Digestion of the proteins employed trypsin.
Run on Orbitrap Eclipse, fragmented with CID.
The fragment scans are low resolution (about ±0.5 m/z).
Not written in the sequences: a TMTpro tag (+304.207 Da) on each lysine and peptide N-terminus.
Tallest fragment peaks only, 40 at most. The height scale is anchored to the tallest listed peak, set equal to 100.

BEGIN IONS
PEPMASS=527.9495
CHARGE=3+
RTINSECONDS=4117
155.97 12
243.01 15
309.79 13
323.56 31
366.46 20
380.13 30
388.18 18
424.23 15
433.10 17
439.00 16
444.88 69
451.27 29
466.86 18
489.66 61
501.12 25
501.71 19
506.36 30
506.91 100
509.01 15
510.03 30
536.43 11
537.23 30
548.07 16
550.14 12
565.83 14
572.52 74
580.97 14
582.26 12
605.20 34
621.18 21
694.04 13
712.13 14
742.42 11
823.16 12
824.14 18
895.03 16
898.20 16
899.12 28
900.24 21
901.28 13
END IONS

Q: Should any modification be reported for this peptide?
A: Yes, it bears oxidation on M1.

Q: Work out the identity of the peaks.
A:
ion	m/z
y1	155.97
y2	243.01
y4	439.00
y5	510.03
y11 2+	565.83
b3 2+	323.56
b4 2+	380.13
b5 2+	444.88
b6 2+	501.71
b8 2+	572.52
b9 2+	621.18
a1	424.23
y10 2+ or b7 2+	537.23

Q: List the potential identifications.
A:
1. M(ox)GHIELAAPVSH (confidence 0.99)

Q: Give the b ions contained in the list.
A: b3, b4, b5, b6, b8 and b9.

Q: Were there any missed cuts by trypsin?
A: There are none.

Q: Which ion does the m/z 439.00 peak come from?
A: It is y4 at m/z 439.00: the last 4 residues (PVSH), charge 1+.

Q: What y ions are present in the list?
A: y1, y2, y4, y5 and y11.